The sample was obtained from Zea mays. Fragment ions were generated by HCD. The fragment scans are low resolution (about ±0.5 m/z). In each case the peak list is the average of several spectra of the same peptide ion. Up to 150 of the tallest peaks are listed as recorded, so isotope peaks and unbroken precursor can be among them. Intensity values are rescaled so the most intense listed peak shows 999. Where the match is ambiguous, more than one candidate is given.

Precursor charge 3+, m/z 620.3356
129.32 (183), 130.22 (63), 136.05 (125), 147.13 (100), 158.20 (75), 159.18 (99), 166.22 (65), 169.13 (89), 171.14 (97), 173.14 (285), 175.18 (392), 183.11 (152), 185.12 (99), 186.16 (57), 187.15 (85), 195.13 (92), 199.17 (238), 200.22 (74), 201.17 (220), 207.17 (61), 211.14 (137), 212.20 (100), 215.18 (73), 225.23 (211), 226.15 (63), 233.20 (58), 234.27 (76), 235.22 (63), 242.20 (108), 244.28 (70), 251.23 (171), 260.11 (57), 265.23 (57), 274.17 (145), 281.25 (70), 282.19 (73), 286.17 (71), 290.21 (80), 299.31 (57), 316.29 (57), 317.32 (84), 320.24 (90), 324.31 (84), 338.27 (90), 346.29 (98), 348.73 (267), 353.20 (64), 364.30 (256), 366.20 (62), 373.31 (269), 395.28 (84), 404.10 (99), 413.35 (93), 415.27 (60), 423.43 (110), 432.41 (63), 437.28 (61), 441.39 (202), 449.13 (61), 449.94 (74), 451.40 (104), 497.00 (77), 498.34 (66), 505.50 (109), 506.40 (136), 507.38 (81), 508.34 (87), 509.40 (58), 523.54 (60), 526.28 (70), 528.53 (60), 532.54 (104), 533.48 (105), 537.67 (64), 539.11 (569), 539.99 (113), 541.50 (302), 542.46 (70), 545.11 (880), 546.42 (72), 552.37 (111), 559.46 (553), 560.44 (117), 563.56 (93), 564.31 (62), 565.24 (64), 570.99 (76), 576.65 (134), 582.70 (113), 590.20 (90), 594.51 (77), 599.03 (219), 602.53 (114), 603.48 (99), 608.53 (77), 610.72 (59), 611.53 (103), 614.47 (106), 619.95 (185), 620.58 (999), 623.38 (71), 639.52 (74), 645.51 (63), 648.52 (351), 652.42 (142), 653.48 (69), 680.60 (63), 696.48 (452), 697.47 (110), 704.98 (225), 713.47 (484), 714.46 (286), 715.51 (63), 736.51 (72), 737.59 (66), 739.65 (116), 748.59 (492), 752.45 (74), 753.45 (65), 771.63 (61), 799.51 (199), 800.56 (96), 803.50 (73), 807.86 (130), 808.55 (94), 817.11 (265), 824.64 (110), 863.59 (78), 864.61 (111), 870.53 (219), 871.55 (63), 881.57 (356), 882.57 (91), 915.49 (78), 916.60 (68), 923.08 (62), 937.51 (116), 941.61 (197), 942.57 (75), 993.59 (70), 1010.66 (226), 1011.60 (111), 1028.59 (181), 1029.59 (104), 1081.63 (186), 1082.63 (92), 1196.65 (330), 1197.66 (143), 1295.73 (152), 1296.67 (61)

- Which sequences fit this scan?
  1. ILHSLVDAEGQHWVVR 0.99

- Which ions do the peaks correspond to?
  545.11: y14^3, 559.46: y4, 748.59: y13^2, 696.48: y5, 175.18: y1, 881.57: y7, 648.52: y11^2, 1196.65: y10, 541.50: y9^2, 373.31: y3, 348.73: y5^2, 817.11: y14^2, 364.30: b3, 1010.66: y8, 704.98: y12^2, 599.03: y10^2, 1081.63: y9, 1295.73: y11, 274.17: y2, 1197.66: y10 iso1, 560.44: y4 iso1, 582.70: b11^2 or y15^3, 1011.60: y8 iso1, 824.64: y6, 697.47: y5 iso1, 451.40: b4, 159.18: imm(W), 346.29: b3-H2O, 1082.63: y9 iso1, 882.57: y7 iso1, 158.20: y1-NH3, 546.42: b5-H2O, 993.59: y8-NH3, 645.51: b6-H2O, 564.31: b5, 1296.67: y11 iso1